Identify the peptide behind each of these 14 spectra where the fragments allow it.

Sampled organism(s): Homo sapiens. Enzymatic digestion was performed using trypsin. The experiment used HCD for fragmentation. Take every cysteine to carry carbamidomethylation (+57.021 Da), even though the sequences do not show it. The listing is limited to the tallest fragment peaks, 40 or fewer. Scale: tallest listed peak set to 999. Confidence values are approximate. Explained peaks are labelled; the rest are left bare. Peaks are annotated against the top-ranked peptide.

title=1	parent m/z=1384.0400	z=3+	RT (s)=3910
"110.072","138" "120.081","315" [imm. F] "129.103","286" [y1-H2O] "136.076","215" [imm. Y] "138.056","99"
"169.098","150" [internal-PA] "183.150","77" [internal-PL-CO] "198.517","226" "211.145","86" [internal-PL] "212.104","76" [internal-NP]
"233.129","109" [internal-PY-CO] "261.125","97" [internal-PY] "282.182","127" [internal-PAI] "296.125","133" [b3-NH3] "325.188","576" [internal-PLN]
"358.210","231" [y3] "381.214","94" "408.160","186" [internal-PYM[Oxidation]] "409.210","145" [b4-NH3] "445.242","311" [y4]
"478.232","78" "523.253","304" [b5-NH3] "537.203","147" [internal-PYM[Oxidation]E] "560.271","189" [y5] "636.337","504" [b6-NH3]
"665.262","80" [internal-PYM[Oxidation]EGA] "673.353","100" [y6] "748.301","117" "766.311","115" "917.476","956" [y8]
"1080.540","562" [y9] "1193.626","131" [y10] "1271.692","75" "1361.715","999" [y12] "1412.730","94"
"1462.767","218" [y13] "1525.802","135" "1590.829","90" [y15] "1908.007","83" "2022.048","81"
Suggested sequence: QSPLNINGASYLRLPWVNPYM[Oxidation]EGATPAIYPFLDSPNK 0.90
Modified residues: oxidation on M21
Monoisotopic mass: 4149.0670 Da
Source protein: BCL-6 corepressor (BCOR, Q6W2J9)

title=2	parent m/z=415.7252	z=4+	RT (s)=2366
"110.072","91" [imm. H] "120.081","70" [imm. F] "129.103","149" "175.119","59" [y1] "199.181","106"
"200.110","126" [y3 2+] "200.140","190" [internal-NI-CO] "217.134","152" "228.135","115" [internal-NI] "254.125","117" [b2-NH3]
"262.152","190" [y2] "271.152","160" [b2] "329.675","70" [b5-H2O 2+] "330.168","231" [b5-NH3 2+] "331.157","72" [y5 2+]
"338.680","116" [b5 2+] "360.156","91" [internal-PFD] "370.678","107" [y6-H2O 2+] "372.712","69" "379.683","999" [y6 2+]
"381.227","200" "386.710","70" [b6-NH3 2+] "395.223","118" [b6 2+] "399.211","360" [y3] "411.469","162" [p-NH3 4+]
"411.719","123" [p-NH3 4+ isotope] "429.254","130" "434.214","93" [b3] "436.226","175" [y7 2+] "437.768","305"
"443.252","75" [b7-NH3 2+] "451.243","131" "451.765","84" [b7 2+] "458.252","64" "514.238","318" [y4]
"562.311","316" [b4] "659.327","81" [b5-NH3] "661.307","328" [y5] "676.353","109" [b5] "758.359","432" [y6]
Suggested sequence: NRYKNILPFDHSR 0.99
Modified residues: none
Monoisotopic mass: 1658.8641 Da
Source protein: Tyrosine-protein phosphatase non-receptor type 6 (PTPN6, P29350)

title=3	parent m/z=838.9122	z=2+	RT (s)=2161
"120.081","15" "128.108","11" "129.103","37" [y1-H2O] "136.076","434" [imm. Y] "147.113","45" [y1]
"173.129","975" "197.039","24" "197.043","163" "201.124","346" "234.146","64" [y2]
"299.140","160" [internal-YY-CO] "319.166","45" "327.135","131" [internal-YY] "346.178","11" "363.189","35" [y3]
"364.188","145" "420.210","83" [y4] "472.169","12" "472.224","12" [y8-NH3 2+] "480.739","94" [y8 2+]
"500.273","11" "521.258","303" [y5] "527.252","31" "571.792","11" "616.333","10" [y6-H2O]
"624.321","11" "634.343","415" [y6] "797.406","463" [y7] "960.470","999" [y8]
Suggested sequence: [Acetyl]-ETQKSTYYITGESK 0.99
Modified residues: acetylation on the N-terminus
Monoisotopic mass: 1675.7941 Da
Source protein: Putative heat shock protein HSP 90-beta-3 (HSP90AB3P, Q58FF7)

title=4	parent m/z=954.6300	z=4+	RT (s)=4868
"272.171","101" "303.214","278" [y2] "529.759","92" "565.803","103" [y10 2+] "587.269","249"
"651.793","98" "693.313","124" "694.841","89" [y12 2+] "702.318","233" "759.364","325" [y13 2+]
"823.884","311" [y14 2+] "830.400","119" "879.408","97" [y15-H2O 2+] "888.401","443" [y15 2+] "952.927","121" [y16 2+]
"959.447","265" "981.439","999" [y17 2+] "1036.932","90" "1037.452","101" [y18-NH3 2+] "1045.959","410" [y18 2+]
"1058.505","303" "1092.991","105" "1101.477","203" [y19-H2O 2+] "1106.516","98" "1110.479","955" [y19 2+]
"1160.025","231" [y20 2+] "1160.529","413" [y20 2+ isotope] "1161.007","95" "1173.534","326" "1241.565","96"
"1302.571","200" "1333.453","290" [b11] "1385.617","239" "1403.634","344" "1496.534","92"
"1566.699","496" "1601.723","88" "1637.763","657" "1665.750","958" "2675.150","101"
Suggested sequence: EEIQDEEDDDDYVEEGEEEEEEEEGGLRGEKR picked at isotope +1 0.85
Modified residues: none
Monoisotopic mass: 3813.5257 Da
Source protein: Acidic leucine-rich nuclear phosphoprotein 32 family member E (ANP32E, Q9BTT0)

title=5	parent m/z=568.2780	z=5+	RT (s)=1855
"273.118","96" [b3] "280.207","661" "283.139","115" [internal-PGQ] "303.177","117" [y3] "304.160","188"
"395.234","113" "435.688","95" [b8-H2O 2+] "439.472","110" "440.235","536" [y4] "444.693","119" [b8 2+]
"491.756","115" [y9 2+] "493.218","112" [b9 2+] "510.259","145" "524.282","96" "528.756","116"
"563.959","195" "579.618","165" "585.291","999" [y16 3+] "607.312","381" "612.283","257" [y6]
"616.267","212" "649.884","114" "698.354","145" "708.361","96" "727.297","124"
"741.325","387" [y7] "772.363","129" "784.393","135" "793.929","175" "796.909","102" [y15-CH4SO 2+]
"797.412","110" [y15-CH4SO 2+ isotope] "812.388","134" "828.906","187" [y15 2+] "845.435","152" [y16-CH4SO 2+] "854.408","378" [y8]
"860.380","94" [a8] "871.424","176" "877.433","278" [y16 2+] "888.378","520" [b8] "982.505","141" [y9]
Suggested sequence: SGQSEDRQPVPGQQM[Oxidation]TLKIEGDHGAR 0.90
Modified residues: oxidation on M15
Monoisotopic mass: 2836.3522 Da
Source protein: Complement C3 (C3, P01024)

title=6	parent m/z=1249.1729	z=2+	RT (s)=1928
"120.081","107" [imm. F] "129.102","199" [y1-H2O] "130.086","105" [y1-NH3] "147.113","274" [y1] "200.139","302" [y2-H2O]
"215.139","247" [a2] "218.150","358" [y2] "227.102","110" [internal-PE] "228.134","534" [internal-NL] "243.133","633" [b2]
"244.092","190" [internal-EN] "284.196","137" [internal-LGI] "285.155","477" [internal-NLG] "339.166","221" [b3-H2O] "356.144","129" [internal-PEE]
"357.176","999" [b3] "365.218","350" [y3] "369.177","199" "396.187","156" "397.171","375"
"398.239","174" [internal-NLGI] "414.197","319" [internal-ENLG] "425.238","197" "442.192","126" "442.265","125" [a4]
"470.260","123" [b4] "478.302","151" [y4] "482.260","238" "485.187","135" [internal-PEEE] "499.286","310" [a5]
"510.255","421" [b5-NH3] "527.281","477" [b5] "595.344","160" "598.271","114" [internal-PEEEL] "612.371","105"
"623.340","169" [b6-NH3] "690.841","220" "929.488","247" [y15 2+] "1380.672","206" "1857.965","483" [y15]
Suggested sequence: LENLGIPEEELLRQQQELFAK 0.90
Modified residues: none
Monoisotopic mass: 2496.3224 Da
Source protein: Protein Dr1 (DR1, Q01658)

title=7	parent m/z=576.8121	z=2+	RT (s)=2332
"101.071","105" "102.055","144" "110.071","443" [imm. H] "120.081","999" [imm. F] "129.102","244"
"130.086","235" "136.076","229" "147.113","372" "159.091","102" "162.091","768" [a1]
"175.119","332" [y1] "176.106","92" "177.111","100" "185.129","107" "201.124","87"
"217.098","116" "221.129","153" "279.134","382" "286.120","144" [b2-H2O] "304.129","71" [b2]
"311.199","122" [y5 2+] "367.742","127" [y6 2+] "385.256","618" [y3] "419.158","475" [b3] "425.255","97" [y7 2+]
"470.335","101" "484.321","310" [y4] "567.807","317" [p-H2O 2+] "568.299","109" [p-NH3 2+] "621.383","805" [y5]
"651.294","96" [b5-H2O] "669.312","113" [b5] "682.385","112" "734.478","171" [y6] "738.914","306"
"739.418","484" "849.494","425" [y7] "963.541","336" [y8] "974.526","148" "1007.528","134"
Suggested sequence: [Acetyl]-FNDIHVPIR 0.99
Modified residues: acetylation on the N-terminus
Monoisotopic mass: 1151.6087 Da
Source protein: Sister chromatid cohesion protein PDS5 homolog B (PDS5B, Q9NTI5)

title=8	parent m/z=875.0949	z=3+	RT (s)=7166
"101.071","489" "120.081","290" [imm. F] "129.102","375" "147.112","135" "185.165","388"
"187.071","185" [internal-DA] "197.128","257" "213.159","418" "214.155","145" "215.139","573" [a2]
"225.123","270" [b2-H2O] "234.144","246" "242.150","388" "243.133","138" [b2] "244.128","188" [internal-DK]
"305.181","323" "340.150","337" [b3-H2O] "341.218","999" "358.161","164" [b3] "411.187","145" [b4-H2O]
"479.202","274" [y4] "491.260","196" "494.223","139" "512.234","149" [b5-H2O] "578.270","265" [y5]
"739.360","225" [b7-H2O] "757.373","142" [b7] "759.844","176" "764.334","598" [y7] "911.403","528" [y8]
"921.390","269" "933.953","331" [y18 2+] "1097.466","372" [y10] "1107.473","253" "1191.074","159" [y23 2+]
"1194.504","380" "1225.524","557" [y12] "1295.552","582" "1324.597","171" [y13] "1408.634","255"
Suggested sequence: ELDATNISIDKVVGAGEFGEVCSGR 0.90
Modified residues: only the fixed ones
Monoisotopic mass: 2622.2595 Da
Source protein: Ephrin type-A receptor 3 (EPHA3, P29320)

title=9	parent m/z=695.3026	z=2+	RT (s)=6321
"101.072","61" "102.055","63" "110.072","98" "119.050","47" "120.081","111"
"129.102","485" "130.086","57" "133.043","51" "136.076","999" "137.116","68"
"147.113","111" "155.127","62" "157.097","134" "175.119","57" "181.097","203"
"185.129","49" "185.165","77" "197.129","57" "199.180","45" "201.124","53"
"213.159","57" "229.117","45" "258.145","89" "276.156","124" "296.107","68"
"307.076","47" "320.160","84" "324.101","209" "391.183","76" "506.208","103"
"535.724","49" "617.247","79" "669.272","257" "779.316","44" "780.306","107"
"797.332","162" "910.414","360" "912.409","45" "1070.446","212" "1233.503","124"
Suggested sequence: unassigned

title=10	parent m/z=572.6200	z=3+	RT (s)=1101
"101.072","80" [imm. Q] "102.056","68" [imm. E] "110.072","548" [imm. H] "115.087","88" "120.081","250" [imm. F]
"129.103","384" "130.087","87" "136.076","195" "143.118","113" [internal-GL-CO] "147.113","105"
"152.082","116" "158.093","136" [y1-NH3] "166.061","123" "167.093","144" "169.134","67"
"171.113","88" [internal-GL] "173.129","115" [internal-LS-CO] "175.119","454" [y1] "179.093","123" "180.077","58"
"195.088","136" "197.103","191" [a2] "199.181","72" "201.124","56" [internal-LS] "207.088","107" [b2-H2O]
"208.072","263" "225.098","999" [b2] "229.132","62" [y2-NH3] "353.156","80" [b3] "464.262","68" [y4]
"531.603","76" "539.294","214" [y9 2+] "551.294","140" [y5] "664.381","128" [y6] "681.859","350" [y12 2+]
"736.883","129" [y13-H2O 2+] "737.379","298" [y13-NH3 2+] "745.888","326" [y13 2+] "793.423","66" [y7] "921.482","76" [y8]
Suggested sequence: SHQGLDRQELSFAAR picked at isotope +1 0.80; alternatively SHQ[Deamidated]GLDRQELSFAAR 0.05
The extra dalton could be deamidation or an isotope peak.
Source protein: Fatty acid synthase (FASN, P49327)

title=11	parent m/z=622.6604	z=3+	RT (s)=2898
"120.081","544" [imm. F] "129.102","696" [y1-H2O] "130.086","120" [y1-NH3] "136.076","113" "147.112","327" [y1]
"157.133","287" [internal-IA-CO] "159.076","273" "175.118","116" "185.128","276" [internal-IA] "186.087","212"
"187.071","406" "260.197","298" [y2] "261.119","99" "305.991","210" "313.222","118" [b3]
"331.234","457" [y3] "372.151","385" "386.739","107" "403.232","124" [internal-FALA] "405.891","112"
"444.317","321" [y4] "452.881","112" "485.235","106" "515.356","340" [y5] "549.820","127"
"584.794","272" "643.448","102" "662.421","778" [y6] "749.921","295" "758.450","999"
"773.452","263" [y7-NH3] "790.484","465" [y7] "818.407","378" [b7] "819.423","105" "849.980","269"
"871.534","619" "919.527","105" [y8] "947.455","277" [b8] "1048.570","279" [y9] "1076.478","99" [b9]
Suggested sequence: KIAQM[Oxidation]TEEEQFALALK 0.99
Modified residues: oxidation on M5
Monoisotopic mass: 1864.9605 Da
Source protein: BRCA1-A complex subunit RAP80 (UIMC1, Q96RL1)

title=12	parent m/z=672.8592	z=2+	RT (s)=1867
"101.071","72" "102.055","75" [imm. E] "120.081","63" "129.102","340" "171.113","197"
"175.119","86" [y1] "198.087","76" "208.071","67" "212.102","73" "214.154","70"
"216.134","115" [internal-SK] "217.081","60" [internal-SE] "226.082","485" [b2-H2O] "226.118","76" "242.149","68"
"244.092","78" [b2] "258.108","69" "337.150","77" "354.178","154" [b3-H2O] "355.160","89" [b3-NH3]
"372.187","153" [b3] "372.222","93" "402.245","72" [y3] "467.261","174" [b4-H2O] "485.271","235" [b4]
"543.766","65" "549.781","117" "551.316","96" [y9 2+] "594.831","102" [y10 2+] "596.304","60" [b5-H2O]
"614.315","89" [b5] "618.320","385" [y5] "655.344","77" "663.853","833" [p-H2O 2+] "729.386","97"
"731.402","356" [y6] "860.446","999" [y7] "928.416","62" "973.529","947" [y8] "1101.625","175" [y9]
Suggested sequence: [Acetyl]-NSKIEISELNR 0.99
Modified residues: acetylation on the N-terminus
Monoisotopic mass: 1343.7045 Da
Source protein: Keratin, type II cytoskeletal 1 (KRT1, P04264)

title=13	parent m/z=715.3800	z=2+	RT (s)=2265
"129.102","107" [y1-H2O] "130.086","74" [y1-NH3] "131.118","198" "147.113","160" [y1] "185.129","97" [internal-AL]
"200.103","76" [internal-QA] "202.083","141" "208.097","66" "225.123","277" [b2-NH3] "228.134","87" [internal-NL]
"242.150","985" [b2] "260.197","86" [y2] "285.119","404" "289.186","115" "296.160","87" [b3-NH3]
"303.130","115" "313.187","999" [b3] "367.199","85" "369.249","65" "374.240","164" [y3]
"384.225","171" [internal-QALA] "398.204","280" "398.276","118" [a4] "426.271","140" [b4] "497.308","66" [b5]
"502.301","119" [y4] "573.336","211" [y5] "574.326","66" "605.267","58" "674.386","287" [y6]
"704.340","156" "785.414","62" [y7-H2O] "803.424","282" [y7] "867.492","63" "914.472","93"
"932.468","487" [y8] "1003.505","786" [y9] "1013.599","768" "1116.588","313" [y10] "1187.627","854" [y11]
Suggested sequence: IQALAEETAQNLK picked at isotope +1 0.90
Modified residues: none
Monoisotopic mass: 1427.7620 Da
Source protein: Exocyst complex component 8 (EXOC8, Q8IYI6)

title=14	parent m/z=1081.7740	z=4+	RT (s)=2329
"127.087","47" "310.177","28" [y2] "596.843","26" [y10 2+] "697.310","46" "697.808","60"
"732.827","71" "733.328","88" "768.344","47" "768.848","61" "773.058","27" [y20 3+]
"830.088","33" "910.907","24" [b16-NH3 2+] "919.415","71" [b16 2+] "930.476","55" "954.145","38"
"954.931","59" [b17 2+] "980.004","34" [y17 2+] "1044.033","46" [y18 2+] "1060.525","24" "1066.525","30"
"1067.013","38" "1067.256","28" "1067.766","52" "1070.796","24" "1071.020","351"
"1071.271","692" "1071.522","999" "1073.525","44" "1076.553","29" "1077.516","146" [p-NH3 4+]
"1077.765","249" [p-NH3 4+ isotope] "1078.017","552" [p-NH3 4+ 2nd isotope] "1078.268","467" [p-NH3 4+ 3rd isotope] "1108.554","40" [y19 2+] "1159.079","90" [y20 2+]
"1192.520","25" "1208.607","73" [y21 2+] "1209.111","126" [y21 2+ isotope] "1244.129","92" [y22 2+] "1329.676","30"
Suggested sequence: [Carbamyl]-LAEQAERYDDMAAAMKAVTEQGHELSNEERNLLSVAYK 0.60